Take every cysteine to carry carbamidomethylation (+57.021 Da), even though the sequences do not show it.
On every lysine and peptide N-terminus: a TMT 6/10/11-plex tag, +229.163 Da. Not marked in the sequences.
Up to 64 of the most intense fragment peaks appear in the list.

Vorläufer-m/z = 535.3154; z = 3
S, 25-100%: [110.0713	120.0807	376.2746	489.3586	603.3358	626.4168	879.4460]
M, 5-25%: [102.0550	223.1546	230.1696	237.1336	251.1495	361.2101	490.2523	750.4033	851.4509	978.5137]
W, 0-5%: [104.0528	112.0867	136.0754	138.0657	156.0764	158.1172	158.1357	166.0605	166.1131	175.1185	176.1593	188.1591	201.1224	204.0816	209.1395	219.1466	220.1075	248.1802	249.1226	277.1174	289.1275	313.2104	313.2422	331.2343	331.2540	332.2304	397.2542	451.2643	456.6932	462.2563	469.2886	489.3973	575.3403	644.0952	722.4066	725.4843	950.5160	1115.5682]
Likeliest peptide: MEIFEVHLK
Match probability: 0.99
Modified residues: only the fixed ones
Formula: C69[13C]8H124N14[15N]2O18S
Explained intensity: 91%
Organism: Nematostella vectensis
Labelled peaks: imm E 102.0550, imm M 104.0528, imm H 110.0713, imm F 120.0807, int VH-CO 209.1395, int HL-CO 223.1546, whole tag 230.1696, int VH 237.1336, int FE-CO 249.1226, int HL 251.1495, int FE 277.1174, b1 361.2101, y1 376.2746, a2 462.2563, y2 489.3586, b2 490.2523, a3 575.3403, b3 603.3358, y3 626.4168, a4 722.4066, y4 725.4843, b4 750.4033, a5 851.4509, b5 879.4460, a6 950.5160, b6 978.5137, b7 1115.5682

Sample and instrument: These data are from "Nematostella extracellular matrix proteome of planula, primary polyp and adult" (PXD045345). The origin of the sample is Nematostella vectensis. enzyme=trypsin. The measurements were made on Q Exactive.